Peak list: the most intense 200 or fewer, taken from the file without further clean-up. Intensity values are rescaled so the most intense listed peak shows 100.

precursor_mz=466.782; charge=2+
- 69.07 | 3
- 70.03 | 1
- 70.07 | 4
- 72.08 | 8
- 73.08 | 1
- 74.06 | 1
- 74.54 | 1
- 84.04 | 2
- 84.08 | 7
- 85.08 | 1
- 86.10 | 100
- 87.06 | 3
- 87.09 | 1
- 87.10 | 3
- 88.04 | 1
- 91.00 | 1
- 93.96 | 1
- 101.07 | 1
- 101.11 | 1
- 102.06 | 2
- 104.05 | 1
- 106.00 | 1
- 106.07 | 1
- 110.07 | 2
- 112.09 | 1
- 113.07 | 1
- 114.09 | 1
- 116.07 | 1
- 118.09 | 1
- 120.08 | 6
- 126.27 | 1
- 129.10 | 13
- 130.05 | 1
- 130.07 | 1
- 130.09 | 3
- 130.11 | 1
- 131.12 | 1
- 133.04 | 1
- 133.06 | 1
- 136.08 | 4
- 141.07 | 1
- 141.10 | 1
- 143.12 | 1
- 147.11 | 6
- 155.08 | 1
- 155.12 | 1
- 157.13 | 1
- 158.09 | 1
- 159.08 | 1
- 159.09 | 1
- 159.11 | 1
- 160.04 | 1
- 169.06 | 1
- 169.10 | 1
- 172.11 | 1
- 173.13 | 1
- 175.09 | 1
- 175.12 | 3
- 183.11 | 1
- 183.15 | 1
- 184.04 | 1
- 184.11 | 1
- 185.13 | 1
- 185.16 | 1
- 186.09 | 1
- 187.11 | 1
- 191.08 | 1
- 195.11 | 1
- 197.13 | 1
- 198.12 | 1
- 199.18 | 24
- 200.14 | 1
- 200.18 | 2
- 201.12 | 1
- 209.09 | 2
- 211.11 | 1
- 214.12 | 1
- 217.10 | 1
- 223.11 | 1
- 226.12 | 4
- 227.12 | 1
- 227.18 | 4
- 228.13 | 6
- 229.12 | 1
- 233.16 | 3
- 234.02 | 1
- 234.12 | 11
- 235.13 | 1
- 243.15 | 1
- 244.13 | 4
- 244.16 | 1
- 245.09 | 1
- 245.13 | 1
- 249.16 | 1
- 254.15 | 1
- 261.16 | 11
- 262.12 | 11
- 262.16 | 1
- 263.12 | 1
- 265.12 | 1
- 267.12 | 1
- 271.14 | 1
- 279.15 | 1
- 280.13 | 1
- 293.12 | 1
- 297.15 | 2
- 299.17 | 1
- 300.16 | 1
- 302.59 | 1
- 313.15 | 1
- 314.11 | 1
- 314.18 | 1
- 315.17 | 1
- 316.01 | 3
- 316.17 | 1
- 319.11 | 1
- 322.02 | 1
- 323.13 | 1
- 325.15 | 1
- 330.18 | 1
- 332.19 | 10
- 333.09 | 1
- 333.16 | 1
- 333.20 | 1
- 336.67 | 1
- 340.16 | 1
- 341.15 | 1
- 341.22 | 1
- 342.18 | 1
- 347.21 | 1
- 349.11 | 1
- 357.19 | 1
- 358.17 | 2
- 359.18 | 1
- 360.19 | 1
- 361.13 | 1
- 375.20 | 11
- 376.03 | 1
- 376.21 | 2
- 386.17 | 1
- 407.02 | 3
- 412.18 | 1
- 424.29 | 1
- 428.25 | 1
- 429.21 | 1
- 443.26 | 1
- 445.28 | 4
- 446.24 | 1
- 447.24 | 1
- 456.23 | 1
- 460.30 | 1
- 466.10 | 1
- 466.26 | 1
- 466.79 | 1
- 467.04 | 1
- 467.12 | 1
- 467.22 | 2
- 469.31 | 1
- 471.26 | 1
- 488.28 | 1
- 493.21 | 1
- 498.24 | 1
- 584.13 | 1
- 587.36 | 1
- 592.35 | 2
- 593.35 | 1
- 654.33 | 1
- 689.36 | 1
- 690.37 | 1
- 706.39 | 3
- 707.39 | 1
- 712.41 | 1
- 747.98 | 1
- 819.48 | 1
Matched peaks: L/I immonium 86.10; a2 199.18; y1-H2O 129.10; int(NF-CO) 234.12; int(NF) 262.12; int(INF) 375.20; y2 261.16; y3 332.19; K-NH3 immonium 84.08; F immonium 120.08; int(IN) 228.13; y1 147.11; y4 445.28; y2-NH3 244.13; b2 227.18; N immonium 87.06; y6 706.39; L/I immonium iso1 87.10; y1-NH3 130.09; y5 592.35; a2 iso1 200.18; int(INF) iso1 376.21; y3-NH3 315.17; b4 488.28; y2-H2O 243.15; int(IA) 185.13; int(IAN) 299.17; b3 341.22; int(AN) 186.09; int(NFIA) 446.24; y3 iso1 333.20; y6 iso1 707.39; int(NF-CO) iso1 235.13; int(IN-CO) 200.14; int(AN-CO) 158.09; int(NF) iso1 263.12; y6-NH3 689.36; K immonium 101.11; int(IA-CO) 157.13; y7 819.48; y3-H2O 314.18; K-NH3 immonium iso1 85.08; y5 iso1 593.35; int(NFIA) iso1 447.24; b4-NH3 471.26; y6-NH3 iso1 690.37; y4-NH3 428.25
Putative peptide: IINFIANK [secure]
Monoisotopic mass: 931.5491 Da; Backbone bonds with an ion: 7 of 7; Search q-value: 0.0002; Residues whose order the peaks leave open: none

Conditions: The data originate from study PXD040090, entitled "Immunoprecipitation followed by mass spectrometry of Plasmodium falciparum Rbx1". Sample from Plasmodium falciparum 3D7. Recorded for this sample: genotype: episomal PfRbx1-myc expression; treatment: Myc-Trap immunoprecipitation; extract: anti-Myc immunoprecipitate eluate. Peptides were generated by digestion with trypsin. The fragmentation method was HCD, and the measurements were made on Q Exactive HF.